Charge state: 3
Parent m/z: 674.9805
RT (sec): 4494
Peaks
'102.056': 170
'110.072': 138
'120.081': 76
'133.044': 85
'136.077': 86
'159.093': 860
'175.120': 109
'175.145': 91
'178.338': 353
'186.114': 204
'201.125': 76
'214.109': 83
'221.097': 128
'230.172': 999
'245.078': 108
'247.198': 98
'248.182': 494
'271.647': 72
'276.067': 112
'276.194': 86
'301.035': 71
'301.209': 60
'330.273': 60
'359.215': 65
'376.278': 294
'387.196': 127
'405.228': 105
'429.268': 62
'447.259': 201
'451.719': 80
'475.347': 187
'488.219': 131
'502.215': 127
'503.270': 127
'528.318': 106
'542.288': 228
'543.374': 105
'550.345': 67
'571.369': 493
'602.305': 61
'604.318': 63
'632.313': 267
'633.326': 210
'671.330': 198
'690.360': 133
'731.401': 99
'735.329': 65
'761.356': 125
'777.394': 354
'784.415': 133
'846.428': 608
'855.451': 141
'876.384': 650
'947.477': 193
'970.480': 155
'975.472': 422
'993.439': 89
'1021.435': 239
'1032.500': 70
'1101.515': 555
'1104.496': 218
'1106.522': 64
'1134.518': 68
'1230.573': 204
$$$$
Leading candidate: (+229.16)-EGSEEDLDALEHM(+15.99)FR
Match probability: 99%
Monoisotopic mass: 2021.9203 Da; Mass error: -0.3 ppm; Explained intensity: 33%; Backbone bonds with an ion: 8 of 14; Source protein: Caspase-14 (CASP14, P31944); Organism: Homo sapiens
Peak identities:
m/z 175.12: y1
m/z 735.33: y5
m/z 359.22: b1
m/z 503.27: b3
m/z 632.31: b4
m/z 761.36: b5
m/z 876.38: b6
m/z 1104.50: b8
m/z 405.23: y3-CH4SO
m/z 542.29: y4-CH4SO
m/z 671.33: y5-CH4SO
m/z 784.42: y6-CH4SO
m/z 855.45: y7-CH4SO
m/z 451.72: y7-NH3++
m/z 970.48: y8-CH4SO
m/z 604.32: a4
m/z 102.06: immonium E
m/z 110.07: immonium H
m/z 120.08: immonium F
m/z 230.17: intact tag

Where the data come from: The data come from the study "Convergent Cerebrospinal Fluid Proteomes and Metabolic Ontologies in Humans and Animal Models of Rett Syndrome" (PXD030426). The study's record names Homo sapiens and Rattus norvegicus. Protease: trypsin. The instrument in this experiment was Orbitrap Fusion Lumos; ions were fragmented by HCD.